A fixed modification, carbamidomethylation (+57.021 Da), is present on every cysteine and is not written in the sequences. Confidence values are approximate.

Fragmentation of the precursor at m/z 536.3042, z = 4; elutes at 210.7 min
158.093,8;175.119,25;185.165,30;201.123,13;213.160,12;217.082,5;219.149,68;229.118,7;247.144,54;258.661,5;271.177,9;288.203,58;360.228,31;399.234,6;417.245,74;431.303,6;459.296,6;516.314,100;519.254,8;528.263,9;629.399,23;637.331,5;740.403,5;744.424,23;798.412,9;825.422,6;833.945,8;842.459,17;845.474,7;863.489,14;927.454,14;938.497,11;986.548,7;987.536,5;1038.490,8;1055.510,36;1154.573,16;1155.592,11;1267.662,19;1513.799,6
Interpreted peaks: 175.12 -> y1, 288.20 -> y2, 417.25 -> y3, 516.31 -> y4, 258.66 -> y4²⁺, 629.40 -> y5, 744.42 -> y6, 845.47 -> y7, 842.46 -> y14²⁺, 247.14 -> b2, 360.23 -> b3, 459.30 -> b4, 986.55 -> b8, 1513.80 -> b13, 863.49 -> b15²⁺, 158.09 -> y1-NH3, 271.18 -> y2-NH3, 399.23 -> y3-H2O, 833.95 -> y14-NH3²⁺, 219.15 -> a2, 431.30 -> a4, 185.17 -> int(VL-CO), 201.12 -> int(DI-CO), 213.16 -> int(VL), 217.08 -> int(TD), 229.12 -> int(DI), 528.26 -> int(PTLTD)
Putative peptide: FVLVQENRPTLTDIVELR
Probability: 0.99
Bonds covered: 11 of 17
From protein: Multimerin-1 (MMRN1, Q13201)
Protein's organism: Homo sapiens
Neutral mass: 2141.188 Da

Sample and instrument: The sample originates from Homo sapiens. Experimental condition: material: peripheral blood mononuclear cell nuclear extract; treatment: none (nuclear proteome); extract: nuclear extract, FASP digest; method: label-free, UPS2 spike-in. Proteolysis was carried out with trypsin. These are HCD spectra.